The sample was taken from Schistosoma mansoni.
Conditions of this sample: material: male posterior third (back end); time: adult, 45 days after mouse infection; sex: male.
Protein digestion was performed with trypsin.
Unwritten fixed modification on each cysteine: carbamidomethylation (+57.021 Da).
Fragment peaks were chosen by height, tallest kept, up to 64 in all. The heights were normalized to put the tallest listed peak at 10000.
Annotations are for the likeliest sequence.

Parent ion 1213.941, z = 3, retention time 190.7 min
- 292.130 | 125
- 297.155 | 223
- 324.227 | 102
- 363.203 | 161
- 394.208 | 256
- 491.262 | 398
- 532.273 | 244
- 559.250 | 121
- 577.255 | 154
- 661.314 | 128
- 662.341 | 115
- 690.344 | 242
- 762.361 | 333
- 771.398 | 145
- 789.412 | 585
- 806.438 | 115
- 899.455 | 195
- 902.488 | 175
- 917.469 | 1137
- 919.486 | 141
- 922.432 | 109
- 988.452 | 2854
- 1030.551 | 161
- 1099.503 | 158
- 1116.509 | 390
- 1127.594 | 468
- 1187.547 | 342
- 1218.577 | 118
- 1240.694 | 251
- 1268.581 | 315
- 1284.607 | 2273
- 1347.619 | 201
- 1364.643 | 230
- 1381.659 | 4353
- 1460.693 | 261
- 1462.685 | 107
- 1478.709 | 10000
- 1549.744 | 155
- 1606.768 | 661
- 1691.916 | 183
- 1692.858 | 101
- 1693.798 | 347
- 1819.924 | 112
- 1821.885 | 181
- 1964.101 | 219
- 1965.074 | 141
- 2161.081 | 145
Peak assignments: y4 (532.273) | y5 (661.314) | y6 (762.361) | y8 (988.452) | y9 (1116.509) | y10 (1187.547) | y11 (1284.607) | y12 (1381.659) | y13 (1478.709) | y14 (1549.744) | y15 (1606.768) | y16 (1693.798) | b5 (577.255) | b6 (690.344) | b7 (789.412) | b8 (917.469) | b10 (1127.594) | b11 (1240.694) | y9-NH3 (1099.503) | y12-NH3 (1364.643) | y13-H2O (1460.693) | b5-H2O (559.250) | b7-H2O (771.398) | b8-H2O (899.455) | int. YQ (292.130) | int. PAQ (297.155) | int. PII (324.227) | int. APPP (363.203) | int. PPAQ (394.208) | int. PPPAQ (491.262)
Suggested sequence: KAFDDIVQPIISSLYQQSGAPPPAQPETERDEL
Confidence in the match: 0.99
Protein match: Putative heat shock protein 70 (Hsp70) (G4V910) | Residues: 616-648 | Precursor neutral mass: 3638.801 Da | Order not shown by the fragments: K1-D5, P9-I10, S12-Q17, P26-E27, R30-L33